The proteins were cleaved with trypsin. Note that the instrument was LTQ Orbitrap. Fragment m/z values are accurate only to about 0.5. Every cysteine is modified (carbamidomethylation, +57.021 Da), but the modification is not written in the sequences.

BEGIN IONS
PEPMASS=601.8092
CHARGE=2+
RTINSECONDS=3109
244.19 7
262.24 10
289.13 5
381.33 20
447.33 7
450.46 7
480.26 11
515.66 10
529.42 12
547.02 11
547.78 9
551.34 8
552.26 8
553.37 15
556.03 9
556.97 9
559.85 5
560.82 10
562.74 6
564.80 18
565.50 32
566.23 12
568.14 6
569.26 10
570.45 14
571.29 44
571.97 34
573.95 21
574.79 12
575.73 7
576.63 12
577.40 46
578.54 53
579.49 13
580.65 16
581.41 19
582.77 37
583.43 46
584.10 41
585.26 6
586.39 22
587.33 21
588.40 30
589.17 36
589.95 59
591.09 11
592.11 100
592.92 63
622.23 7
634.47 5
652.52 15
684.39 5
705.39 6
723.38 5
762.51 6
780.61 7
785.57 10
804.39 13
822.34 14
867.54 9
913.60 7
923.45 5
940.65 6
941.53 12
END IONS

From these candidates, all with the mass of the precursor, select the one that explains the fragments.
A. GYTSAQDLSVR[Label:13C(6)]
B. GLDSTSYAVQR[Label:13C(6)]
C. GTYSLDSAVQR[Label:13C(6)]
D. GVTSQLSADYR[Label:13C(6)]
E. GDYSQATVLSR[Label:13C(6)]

E - GDYSQATVLSR[Label:13C(6)]. Matched b and y ions per candidate: 3 for A, 1 for B, 1 for C, 1 for D and 11 for E.

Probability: 0.99
Assigned peaks:
* 381.33 = y3+
* 480.26 = y4+
* 551.34 = b5+
* 581.41 = y5+
* 622.23 = b6+
* 634.47 = y6-H2O+
* 652.52 = y6+
* 705.39 = b7-H2O+
* 723.38 = b7+
* 762.51 = y7-H2O+
* 780.61 = y7+
* 804.39 = b8-H2O+
* 822.34 = b8+
* 867.54 = y8+